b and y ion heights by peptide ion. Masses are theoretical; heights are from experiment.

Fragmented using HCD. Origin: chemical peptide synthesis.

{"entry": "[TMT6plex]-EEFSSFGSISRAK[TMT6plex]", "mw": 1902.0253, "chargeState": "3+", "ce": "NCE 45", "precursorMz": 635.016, "msms": [[376.276,100,"y1"],[488.255,96,"b2"],[809.388,79,"b5"],[447.313,75,"y2"],[635.324,74,"b3"],[359.213,64,"b1"],[722.356,52,"b4"],[1013.478,25,"b7"],[947.584,24,"y7"],[1100.510,24,"b8"],[1268.716,20,"y10"],[956.456,17,"b6"],[634.862,16,"y10++"],[1181.684,16,"y9"],[772.917,15,"y12++"],[1094.652,15,"y8"],[708.396,13,"y11++"],[591.346,10,"y9++"],[728.867,8,"b11++"],[345.727,7,"y4++"],[1415.784,7,"y11"],[402.269,6,"y5++"],[445.785,5,"y6++"],[690.446,5,"y4"],[890.562,5,"y6"],[547.830,4,"y8++"],[603.414,4,"y3"],[1300.626,4,"b10"],[302.211,3,"y3++"],[474.295,3,"y7++"]]}

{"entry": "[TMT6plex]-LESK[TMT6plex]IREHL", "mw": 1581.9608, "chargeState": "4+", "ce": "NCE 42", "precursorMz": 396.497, "msms": [[343.254,100,"b1"],[458.797,96,"b4++"],[395.929,65,"b6+++"],[472.297,64,"b2"],[132.102,48,"y1"],[515.339,43,"b5++"],[269.161,21,"y2"],[559.329,20,"b3"],[438.943,12,"b7+++"],[556.343,12,"y7++"],[554.305,9,"y4"],[657.911,9,"b7++"],[620.864,8,"y8++"],[398.203,5,"y3"],[667.389,5,"y5"],[371.231,3,"y7+++"]]}

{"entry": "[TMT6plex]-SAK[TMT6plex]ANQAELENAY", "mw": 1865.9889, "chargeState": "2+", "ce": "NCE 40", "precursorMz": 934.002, "msms": [[629.861,100,"b8++"],[529.822,54,"b6++"],[565.340,49,"b7++"],[686.403,20,"b9++"],[750.925,15,"b10++"],[930.577,11,"b5"],[745.497,10,"b3"],[1058.636,10,"b6"],[317.202,9,"b1"],[182.081,8,"y1"],[807.946,7,"b11++"],[1258.716,7,"b8"],[388.239,6,"b2"],[1129.673,6,"b7"],[816.534,5,"b4"],[253.118,4,"y2"],[843.465,1,"b12++"],[1371.800,1,"b9"]]}

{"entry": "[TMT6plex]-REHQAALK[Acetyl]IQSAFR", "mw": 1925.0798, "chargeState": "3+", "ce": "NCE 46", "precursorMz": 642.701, "msms": [[390.719,100,"b4++"],[175.119,90,"y1"],[326.690,75,"b3++"],[461.756,71,"b6++"],[426.238,64,"b5++"],[721.399,39,"y6"],[608.315,38,"y5"],[518.298,34,"b7++"],[603.351,32,"b8++"],[480.257,29,"y4"],[386.271,25,"b1"],[891.505,23,"y7"],[652.373,22,"b3"],[515.314,17,"b2"],[322.187,15,"y2"],[1035.590,15,"b7"],[1004.589,13,"y8"],[922.506,11,"b6"],[193.639,10,"b1++"],[393.224,9,"y3"],[780.431,7,"b4"],[1146.663,7,"y10"],[258.161,5,"b2++"],[851.469,5,"b5"]]}

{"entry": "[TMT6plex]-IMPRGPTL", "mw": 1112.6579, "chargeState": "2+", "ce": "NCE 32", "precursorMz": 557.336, "msms": [[364.228,100,"b4++"],[474.295,88,"b2"],[771.418,79,"y7"],[343.254,71,"b1"],[491.789,43,"b7++"],[640.378,43,"y6"],[392.739,31,"b5++"],[330.202,19,"y3"],[387.224,14,"y4"],[132.102,12,"y1"],[543.325,12,"y5"],[727.449,12,"b4"],[233.150,5,"y2"]]}

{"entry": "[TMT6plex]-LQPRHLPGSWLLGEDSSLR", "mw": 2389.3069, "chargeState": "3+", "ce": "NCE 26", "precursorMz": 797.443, "msms": [[462.267,100,"y4"],[175.119,68,"y1"],[701.401,55,"b10++"],[763.358,55,"y7"],[876.442,55,"y8"],[1416.712,55,"y13"],[343.254,52,"b1"],[757.943,45,"b11++"],[471.313,39,"b2"],[965.031,39,"b15++"],[989.526,32,"y9"],[362.737,26,"b4++"],[608.362,26,"b9++"],[814.485,26,"b12++"],[487.809,23,"b6++"],[960.508,23,"y17++"],[577.294,19,"y5"],[1024.537,19,"y18++"],[1108.605,19,"b18++"],[431.266,16,"b5++"],[1175.605,16,"y10"],[974.610,13,"b6"],[1319.659,13,"y12"],[288.203,10,"y2"],[564.846,10,"b8++"],[706.337,10,"y6"],[842.996,10,"b13++"],[861.526,10,"b5"],[907.517,10,"b14++"],[1008.547,10,"b16++"],[708.859,6,"y13++"],[1052.063,6,"b17++"],[1215.716,6,"b9"],[1262.638,6,"y11"],[1529.796,6,"y14"],[1666.855,6,"y15"],[536.335,3,"b7++"]]}

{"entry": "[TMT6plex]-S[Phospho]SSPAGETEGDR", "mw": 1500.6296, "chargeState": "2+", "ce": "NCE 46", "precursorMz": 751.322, "msms": [[175.119,100,"y1"],[347.167,37,"y3"],[577.258,17,"y5"],[931.412,8,"y9"],[397.169,7,"b1"],[763.322,7,"y7"],[476.210,6,"y4"],[834.359,6,"y8"],[571.233,5,"b3"],[290.146,4,"y2"],[706.300,3,"y6"],[1105.476,3,"y11"],[796.344,2,"b6"]]}

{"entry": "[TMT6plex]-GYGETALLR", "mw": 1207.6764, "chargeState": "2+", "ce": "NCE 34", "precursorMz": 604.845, "msms": [[175.119,100,"y1"],[808.404,63,"b6"],[921.488,52,"b7"],[573.372,30,"y5"],[636.319,30,"b4"],[922.499,27,"y8"],[1034.572,21,"b8"],[737.367,20,"b5"],[287.192,16,"b1"],[759.436,11,"y7"],[450.255,9,"b2"],[288.203,8,"y2"],[472.324,5,"y4"],[507.276,5,"b3"],[401.287,3,"y3"],[461.753,2,"y8++"],[702.414,2,"y6"]]}

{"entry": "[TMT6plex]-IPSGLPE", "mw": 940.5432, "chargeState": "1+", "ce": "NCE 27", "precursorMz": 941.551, "msms": [[697.445,100,"b5"],[343.254,72,"b1"],[599.304,67,"y6"],[245.113,24,"y2"],[584.361,16,"b4"],[527.339,5,"b3"],[440.307,3,"b2"],[794.497,2,"b6"]]}

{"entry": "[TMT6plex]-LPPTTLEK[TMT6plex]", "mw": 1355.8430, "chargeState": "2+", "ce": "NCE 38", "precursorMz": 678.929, "msms": [[343.254,100,"b1"],[507.805,71,"y7++"],[1014.603,60,"y7"],[376.276,25,"y1"],[505.318,22,"y2"],[917.551,20,"y6"],[618.402,14,"y3"],[459.279,13,"y6++"],[719.450,13,"y4"],[820.498,11,"y5"],[440.307,6,"b2"],[739.455,2,"b5"],[638.407,1,"b4"]]}